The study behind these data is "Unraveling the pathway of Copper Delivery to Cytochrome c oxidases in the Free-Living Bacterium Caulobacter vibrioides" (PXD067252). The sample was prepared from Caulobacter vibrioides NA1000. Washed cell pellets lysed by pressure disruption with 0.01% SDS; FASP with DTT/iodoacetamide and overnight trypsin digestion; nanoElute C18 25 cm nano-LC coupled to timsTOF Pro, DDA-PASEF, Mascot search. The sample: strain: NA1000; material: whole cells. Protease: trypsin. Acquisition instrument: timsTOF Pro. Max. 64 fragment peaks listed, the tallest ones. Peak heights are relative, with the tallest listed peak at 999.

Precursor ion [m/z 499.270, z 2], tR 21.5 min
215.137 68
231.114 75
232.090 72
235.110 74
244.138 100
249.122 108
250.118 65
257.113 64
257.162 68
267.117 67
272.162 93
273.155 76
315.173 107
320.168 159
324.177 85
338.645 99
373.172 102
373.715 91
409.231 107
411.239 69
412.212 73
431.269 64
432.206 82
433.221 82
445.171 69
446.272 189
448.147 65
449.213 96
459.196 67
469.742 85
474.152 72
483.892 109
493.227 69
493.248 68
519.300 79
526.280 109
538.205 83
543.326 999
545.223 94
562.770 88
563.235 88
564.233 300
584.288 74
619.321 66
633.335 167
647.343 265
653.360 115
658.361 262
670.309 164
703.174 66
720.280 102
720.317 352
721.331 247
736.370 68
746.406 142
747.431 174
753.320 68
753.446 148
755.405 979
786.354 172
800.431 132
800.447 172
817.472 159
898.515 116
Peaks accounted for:
- y4, 446.272
- y5, 543.326
- y7, 755.405
- a2, 215.137
- int. TVA, 272.162
Call: IEPDPTVAR - very high
Calculated mass: 996.5240 Da
From protein: Two-component response regulator cenR (cenR, A0A0H3CEJ4)
Neutral mass: 996.525 Da